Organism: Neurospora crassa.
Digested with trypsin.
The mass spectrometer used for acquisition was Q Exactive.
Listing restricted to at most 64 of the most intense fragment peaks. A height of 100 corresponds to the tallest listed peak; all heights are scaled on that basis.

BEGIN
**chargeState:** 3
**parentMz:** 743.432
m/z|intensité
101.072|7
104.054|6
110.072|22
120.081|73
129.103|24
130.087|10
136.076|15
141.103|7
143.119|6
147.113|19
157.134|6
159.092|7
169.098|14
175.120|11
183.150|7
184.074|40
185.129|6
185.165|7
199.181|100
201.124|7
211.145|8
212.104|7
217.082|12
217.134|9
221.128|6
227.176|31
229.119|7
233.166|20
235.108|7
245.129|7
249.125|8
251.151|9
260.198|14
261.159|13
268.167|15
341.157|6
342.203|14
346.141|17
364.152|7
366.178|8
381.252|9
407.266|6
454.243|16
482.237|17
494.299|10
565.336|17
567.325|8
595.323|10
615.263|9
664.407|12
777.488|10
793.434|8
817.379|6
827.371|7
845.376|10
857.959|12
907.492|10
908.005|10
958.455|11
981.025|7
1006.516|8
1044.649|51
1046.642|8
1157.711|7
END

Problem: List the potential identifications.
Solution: LLDTFLGSSHLPAVLVASFIK
Reliability: 99%
Runners-up: -

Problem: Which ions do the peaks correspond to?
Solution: {"147.113": "y1", "260.198": "y2", "407.266": "y3", "494.299": "y4", "565.336": "y5", "664.407": "y6", "777.488": "y7", "1044.649": "y10", "227.176": "b2", "342.203": "b3", "129.103": "y1-H2O", "130.087": "y1-NH3", "199.181": "a2", "141.103": "int(PA-CO)", "169.098": "int(PA)", "183.150": "int(LP-CO)", "201.124": "int(LD-CO)", "211.145": "int(LP)", "217.082": "int(DT)", "221.128": "int(TF-CO)", "229.119": "int(LD)", "233.166": "int(FL-CO)", "235.108": "int(SF)", "249.125": "int(TF)", "251.151": "int(HL)", "261.159": "int(FL)", "268.167": "int(PAV)", "346.141": "int(DTF-H2O)", "364.152": "int(DTF)", "381.252": "int(LPAV)", "110.072": "immonium H", "120.081": "immonium F"}

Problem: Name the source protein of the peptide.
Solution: Nucleolar complex protein 4 (NCU00501, Q7SE72), residues 363 to 383.

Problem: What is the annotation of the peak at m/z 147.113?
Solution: The signal at m/z 147.113 is annotated y1: the last residue (K), charge 1+.